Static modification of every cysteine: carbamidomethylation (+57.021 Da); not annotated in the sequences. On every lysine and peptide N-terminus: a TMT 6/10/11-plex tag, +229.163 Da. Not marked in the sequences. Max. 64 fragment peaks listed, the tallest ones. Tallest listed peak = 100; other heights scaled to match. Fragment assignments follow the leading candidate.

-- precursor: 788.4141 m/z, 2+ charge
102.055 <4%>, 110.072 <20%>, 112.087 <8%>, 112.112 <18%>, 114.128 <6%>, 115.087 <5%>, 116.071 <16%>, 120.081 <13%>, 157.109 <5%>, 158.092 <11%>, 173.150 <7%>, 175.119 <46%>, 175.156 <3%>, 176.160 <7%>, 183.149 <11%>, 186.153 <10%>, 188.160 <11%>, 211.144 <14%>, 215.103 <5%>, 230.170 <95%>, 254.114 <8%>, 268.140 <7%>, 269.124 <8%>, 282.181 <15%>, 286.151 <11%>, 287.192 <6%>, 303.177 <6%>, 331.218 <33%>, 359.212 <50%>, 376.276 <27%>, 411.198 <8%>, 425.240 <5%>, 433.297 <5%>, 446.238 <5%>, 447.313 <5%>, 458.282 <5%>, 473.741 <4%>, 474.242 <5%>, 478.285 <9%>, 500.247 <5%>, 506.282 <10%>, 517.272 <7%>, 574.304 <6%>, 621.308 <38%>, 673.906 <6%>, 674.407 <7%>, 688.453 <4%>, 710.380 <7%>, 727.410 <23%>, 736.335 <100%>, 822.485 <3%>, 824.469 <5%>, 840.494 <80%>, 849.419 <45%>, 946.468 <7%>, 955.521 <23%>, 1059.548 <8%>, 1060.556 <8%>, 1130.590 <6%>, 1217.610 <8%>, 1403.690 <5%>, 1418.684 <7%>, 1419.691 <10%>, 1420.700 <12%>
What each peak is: 175.12 -> y1 +R | 303.18 -> y2 +Q | 446.24 -> y3 +E[Methyl] | 517.27 -> y4 +A | 727.41 -> y6 +PL | 840.49 -> y7 +L | 955.52 -> y8 +D | 1217.61 -> y10 +FD | 359.21 -> b1 +E | 506.28 -> b2 +F | 621.31 -> b3 +D | 736.34 -> b4 +D | 849.42 -> b5 +L | 946.47 -> b6 +P | 1059.55 -> b7 +L | 1130.59 -> b8 +A | 157.11 -> y1-H2O | 158.09 -> y1-NH3 | 286.15 -> y2-NH3 | 500.25 -> y4-NH3 | 710.38 -> y6-NH3 | 822.49 -> y7-H2O | 331.22 -> a1 | 478.29 -> a2 | 183.15 -> int(LP-CO) | 211.14 -> int(LP) | 215.10 -> int(AE[Methyl]) | 282.18 -> int(PLA) | 425.24 -> int(PLAE[Methyl]) | 102.06 -> immonium E | 112.09 -> immonium R-NH3 | 120.08 -> immonium F | 230.17 -> tag ion | 1060.56 -> b7 isotope
Candidate: EFDDLPLAE[Methyl]QR
Confidence: 0.90
Could also be: none
PTMs: methylation on E9
Formula: C67[13C]4H111N16[15N]O23
Theoretical neutral mass: 1574.8143 Da
Taxon: Mus musculus
Precursor neutral mass: 1574.814 Da
Order taken from the database: none

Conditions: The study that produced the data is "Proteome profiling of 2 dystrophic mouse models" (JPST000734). Source species: Mus musculus. Sample details: strain: C57BL/6 background; material: tibialis anterior muscle; health: mixed: healthy and Duchenne muscular dystrophy models; time: 80 weeks of age; multiplexed genotypes: wild type, mdx, mdx52 (3 mice each); fraction: IEF fraction 26. Proteins were digested with trypsin. Spectra were acquired by HCD fragmentation; the instrument was Q Exactive.